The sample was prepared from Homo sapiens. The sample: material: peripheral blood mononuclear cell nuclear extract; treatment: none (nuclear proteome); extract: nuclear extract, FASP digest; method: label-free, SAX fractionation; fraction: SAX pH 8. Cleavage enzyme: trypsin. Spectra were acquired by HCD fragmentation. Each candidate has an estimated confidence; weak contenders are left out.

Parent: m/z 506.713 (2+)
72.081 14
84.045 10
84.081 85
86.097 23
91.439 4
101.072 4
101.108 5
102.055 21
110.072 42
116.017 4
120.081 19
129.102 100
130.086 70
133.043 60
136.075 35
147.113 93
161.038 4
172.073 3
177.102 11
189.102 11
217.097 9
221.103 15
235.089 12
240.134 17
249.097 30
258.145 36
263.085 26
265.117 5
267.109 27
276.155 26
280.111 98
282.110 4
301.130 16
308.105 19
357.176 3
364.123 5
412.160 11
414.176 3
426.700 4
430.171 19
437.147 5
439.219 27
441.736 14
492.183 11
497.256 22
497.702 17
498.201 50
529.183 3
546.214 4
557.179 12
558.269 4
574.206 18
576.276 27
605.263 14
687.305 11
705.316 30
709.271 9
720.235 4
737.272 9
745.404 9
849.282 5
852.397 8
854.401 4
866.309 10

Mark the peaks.
mz,ion
147.11,y1
276.16,y2
439.22,y3
576.28,y4
705.32,y5
852.40,y6
426.70,y6 2+
308.11,b2
437.15,b3
574.21,b4
737.27,b5
866.31,b6
129.10,y1-H2O
130.09,y1-NH3
258.15,y2-H2O
558.27,y4-H2O
687.31,y5-H2O
133.04,a1
280.11,a2
546.21,a4
709.27,a5
497.70,p-H2O 2+
498.20,p-NH3 2+
249.10,EH-H2O internal
267.11,EH internal
301.13,HY internal
412.16,EHY-H2O internal
414.18,FEH internal
430.17,EHY internal
84.05,immonium E-H2O
84.08,immonium K-NH3
101.11,immonium K
102.06,immonium E
110.07,immonium H
120.08,immonium F
136.08,immonium Y

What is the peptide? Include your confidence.
C[+57.0215]FEHYEK (prob. 0.99)

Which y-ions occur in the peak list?
y1, y2, y3, y4, y5 and y6.

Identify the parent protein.
Platelet-activating factor receptor (PTAFR, P25105), residues 173 to 179.

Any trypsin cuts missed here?
There are none.

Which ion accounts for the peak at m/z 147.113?
m/z 147.113 is y1: the last residue (K), charge 1+.